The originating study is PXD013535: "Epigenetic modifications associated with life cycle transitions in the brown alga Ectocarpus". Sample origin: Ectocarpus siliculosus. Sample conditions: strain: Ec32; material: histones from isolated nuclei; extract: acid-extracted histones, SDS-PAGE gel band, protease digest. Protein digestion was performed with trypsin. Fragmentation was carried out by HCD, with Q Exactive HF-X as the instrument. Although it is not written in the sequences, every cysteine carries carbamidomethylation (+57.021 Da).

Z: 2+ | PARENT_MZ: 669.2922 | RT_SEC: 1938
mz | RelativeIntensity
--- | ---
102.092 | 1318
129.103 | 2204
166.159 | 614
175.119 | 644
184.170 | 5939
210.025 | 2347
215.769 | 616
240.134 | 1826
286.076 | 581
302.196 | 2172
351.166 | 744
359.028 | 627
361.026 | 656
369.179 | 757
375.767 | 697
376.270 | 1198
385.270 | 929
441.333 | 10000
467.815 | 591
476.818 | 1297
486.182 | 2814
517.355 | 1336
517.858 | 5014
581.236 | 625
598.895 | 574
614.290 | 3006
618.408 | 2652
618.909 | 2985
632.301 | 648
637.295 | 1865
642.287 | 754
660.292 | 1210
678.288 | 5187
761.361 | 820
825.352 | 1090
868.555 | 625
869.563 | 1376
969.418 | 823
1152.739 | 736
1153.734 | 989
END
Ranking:
* [Gln->pyro-Glu]-QKEGSFPGDM[Oxidation]SR (0.99)
Molecular formula: C55H84N16O21S
Precursor mass error: -1.4 ppm
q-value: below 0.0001
Protein: Chlorophyll binding protein (LHC, D7FKU4)
Position in protein: 144-155
Neutral mass: 1336.570 Da
Residues whose order the peaks leave open: Q1-K2, G4-S5, G8-S11
Fragment assignments: 175.119: y1; 240.134: b2; 351.166: b3-H2O; 369.179: b3; 581.236: y5; 614.290: y6-CH4SO; 632.301: a6; 637.295: p-CH4SO++; 642.287: b6-H2O; 660.292: b6; 678.288: y6; 761.361: y7-CH4SO; 825.352: y7; 969.418: y9